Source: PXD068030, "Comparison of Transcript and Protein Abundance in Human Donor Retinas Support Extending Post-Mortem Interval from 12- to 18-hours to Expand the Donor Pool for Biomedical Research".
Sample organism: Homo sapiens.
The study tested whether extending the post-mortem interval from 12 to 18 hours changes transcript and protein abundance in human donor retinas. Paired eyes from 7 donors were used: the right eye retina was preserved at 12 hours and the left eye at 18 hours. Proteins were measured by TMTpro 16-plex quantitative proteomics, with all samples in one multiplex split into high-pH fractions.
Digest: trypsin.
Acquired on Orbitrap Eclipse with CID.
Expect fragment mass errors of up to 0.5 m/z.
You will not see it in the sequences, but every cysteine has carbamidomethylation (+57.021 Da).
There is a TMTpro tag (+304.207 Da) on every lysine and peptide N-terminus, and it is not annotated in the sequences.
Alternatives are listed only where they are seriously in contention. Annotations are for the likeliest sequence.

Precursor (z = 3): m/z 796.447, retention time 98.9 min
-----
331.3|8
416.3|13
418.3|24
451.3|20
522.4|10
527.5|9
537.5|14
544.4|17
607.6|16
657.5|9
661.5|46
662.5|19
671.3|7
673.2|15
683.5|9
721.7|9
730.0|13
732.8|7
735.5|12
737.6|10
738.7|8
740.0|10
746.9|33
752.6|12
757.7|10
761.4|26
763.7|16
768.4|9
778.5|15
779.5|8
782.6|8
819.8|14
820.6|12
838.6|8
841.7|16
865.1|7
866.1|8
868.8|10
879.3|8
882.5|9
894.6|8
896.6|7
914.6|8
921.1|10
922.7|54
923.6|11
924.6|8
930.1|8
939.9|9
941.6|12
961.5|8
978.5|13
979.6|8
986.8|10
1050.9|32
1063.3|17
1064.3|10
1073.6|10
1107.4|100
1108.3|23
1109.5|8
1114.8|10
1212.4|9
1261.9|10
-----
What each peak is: 416.3 is y3 | 544.4 is y4 | 657.5 is y5 | 914.6 is y7 | 522.4 is y8++ | 778.5 is y13++ | 761.4 is b4 | 1073.6 is b7 | 673.2 is b10++ | 737.6 is b11++ | 866.1 is b13++ | 922.7 is b14++ | 986.8 is b15++ | 1050.9 is b16++ | 1107.4 is b17++ | 768.4 is y6-NH3 | 896.6 is y7-H2O | 607.6 is b9-H2O++
Best candidate: SQIQAQISALEEQLQQIR
Estimated probability: 90%
Modifications: only the fixed ones | Molecular formula: C96[13C]7H176N28[15N]2O34 | Calculated mass: 2386.3141 Da | Share of listed intensity explained: 39% | Cleavages seen: 10 of 17 | Source protein: Keratin, type I cytoskeletal 10 (KRT10, P13645) | Protein positions: 405-422 | Organism: Homo sapiens | Measured neutral mass: 2386.319 Da | Peptide ends: one end was not made by the enzyme | Order taken from the database: S1-Q4, Q6-I7, S8-L10, E12-Q13